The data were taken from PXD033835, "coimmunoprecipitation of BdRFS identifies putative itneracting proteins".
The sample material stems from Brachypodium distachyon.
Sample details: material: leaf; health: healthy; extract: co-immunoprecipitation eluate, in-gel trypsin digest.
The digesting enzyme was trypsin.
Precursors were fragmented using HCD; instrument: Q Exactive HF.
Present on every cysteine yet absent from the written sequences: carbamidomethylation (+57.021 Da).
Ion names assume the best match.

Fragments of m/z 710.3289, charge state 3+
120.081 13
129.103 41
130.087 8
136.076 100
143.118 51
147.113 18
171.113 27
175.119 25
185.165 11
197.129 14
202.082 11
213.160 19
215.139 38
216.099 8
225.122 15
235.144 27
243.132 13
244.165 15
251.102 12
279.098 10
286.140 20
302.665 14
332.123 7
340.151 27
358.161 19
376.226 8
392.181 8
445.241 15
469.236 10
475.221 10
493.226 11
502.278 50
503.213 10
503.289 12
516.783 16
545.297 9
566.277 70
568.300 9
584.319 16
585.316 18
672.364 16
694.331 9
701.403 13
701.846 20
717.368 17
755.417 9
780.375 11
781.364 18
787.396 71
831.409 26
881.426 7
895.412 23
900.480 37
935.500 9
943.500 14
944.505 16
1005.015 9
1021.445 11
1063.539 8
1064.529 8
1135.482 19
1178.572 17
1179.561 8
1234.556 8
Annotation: imm F = 120.081, a2 = 143.118, b2 = 171.113, y1 = 175.119, b3 = 286.140, y4-CH4SO = 502.278, y4 = 566.277, y5 = 694.331, y6-CH4SO = 717.368, y6 = 781.364, y7-CH4SO = 831.409, y7 = 895.412, b9 = 1021.445, b10 = 1135.482, b11 = 1234.556
Peptide: GLDFTKDDENVNSQPFM(+15.99)R
ID confidence: almost certain
Calculated monoisotopic mass: 2127.9531 Da
Explained intensity: 31%
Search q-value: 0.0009